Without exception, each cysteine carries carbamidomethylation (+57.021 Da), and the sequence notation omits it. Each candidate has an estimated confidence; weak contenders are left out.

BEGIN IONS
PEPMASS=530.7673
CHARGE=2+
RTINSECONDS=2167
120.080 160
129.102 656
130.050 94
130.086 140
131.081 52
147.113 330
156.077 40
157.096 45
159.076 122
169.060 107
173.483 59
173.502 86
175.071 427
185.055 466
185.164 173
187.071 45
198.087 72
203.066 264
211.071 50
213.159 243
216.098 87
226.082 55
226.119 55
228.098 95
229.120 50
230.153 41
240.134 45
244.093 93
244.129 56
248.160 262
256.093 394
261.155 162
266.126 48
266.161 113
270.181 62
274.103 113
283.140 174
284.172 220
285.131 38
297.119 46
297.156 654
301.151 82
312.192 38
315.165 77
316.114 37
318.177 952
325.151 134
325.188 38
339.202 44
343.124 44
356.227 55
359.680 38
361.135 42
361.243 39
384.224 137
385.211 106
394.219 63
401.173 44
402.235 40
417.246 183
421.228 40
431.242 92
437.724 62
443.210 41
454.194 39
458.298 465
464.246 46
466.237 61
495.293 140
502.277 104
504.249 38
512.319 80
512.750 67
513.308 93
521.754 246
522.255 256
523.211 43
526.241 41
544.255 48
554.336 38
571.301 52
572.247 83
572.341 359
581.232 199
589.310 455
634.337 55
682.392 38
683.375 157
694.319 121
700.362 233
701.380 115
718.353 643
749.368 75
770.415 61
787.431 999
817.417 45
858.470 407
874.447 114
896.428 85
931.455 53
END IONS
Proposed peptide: DSASQNPLTK (almost certain, 99%)
Modifications: none | Elemental formula: C43H73N13O18 | Theoretical neutral mass: 1059.5197 Da | Share of listed intensity explained: 42% | Bonds covered: 8 of 9 | Observed mass: 1059.520 Da
Fragment ions: 147.113 y1, 248.160 y2, 361.243 y3, 458.298 y4, 572.341 y5, 787.431 y7, 394.219 y7^2, 858.470 y8, 203.066 b2, 274.103 b3, 361.135 b4, 129.102 y1-H2O, 130.086 y1-NH3, 230.153 y2-H2O, 554.336 y5-H2O, 682.392 y6-H2O, 683.375 y6-NH3, 385.211 y7-H2O^2, 421.228 y8-NH3^2, 464.246 y9-H2O^2, 185.055 b2-H2O, 256.093 b3-H2O, 343.124 b4-H2O, 175.071 a2, 522.255 parent-NH3^2, 312.192 int. PLT, 325.188 int. NPL
Probable second peptide in the scan: EGGVESAFHK [z=2] - 187.071 b2, 244.093 b3, 284.172 y2, 431.242 y3, 502.277 y4, 589.310 y5, 718.353 y6, 817.417 y7

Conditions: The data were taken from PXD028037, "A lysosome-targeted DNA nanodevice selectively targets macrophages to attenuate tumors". Sample species: Mus musculus. Peptides were produced with trypsin as the protease. Fragmentation: HCD; instrument: Orbitrap Fusion Lumos.